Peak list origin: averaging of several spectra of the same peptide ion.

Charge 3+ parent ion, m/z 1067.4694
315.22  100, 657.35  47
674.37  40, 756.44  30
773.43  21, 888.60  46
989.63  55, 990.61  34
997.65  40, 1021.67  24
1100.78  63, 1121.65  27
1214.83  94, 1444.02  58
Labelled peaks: 315.22 is b3, 657.35 is b6-NH3, 674.37 is b6, 756.44 is b7-NH3 or y7-H2O, 773.43 is b7, 888.60 is y9, 989.63 is y10, 990.61 is y10 isotope, 1021.67 is y18²⁺, 1100.78 is y20²⁺, 1214.83 is y22²⁺, 1444.02 is y26²⁺
Leading candidate: NSLC(+57.02)QAVVEGTGDHC(+57.02)C(+57.02)EYMTGGC(+57.02)VVVLGK
How sure: 0.90
Modified residues: carbamidomethylation on C4, carbamidomethylation on C15, carbamidomethylation on C16 and carbamidomethylation on C23
Elemental formula: C130H210N38O46S5
Calculated monoisotopic mass: 3199.3865 Da
Bonds covered: 7 of 28
Source protein: Ferredoxin-dependent glutamate synthase, chloroplastic (GLSF, P23225)
Organism: Zea mays
Stretches of unproven order: N1-L3, C4-A6, V8-E9, G10-T11, G12-M19, G21-K29

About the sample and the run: Derived from Zea mays. Fragmentation | HCD. MS2 resolution: low (0.5 m/z tolerance).